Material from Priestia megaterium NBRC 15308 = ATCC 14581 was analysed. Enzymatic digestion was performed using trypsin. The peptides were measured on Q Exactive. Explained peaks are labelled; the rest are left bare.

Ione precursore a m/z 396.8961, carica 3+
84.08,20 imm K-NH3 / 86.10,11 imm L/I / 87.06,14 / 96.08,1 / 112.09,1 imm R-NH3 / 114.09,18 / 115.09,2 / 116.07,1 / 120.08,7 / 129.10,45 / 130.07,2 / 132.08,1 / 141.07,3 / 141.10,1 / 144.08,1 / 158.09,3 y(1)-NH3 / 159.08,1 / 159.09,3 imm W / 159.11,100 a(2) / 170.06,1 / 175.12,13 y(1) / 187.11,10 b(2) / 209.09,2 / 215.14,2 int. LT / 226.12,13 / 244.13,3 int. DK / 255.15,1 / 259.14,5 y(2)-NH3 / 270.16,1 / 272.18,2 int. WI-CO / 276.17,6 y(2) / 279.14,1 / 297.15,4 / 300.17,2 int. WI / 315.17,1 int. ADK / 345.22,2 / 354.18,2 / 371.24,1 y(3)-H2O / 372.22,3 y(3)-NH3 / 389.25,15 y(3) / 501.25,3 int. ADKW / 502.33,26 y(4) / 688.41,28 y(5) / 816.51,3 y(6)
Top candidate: SVADKWILTR
Conf.: firm
Modifications: none | Chemical formula: C54H89N15O15 | Calculated mass: 1187.6663 Da | Intensity explained: 67%